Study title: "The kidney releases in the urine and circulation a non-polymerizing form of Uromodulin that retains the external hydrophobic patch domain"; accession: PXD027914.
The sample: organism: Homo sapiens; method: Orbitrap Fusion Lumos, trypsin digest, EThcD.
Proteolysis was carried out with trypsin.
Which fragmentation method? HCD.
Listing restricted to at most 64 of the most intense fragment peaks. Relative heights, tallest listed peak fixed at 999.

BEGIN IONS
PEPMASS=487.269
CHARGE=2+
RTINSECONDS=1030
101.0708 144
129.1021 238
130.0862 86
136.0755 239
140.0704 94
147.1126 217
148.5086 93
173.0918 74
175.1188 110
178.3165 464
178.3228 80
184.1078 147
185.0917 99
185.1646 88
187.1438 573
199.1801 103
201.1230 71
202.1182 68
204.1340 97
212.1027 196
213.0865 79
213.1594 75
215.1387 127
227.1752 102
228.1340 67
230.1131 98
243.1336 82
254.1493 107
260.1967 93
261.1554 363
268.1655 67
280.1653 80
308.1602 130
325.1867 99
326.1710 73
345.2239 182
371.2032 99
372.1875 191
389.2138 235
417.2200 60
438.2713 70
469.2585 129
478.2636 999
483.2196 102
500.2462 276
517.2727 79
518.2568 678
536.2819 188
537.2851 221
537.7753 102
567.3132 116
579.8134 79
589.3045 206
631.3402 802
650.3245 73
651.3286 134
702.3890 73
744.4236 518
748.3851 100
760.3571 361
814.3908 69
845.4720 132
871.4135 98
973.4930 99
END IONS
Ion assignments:
m/z 147.11: y(1) +K
m/z 204.13: y(2) +G
m/z 261.16: y(3) +G
m/z 389.21: y(4) +Q
m/z 518.26: y(5) +E
m/z 631.34: y(6) +L
m/z 744.42: y(7) +L
m/z 845.47: y(8) +T
m/z 230.11: b(2) +QT
m/z 129.10: y(1)-H2O
m/z 130.09: y(1)-NH3
m/z 371.20: y(4)-H2O
m/z 372.19: y(4)-NH3
m/z 500.25: y(5)-H2O
m/z 212.10: b(2)-H2O
m/z 213.09: b(2)-NH3
m/z 325.19: b(3)-H2O
m/z 326.17: b(3)-NH3
m/z 438.27: b(4)-H2O
m/z 567.31: b(5)-H2O
m/z 101.07: a(1)
m/z 202.12: a(2)
m/z 478.26: p-H2O 2+
m/z 187.14: internal-TL-CO
m/z 199.18: internal-LL-CO
m/z 215.14: internal-TL
m/z 227.18: internal-LL
m/z 243.13: internal-LE
Match: QTLLEQGGK, probability 99%
Modified residues: none
Chemical formula: C41H72N12O15
Calculated mass: 972.5240 Da
Explained intensity: 60%
Cleavages seen: 8 of 8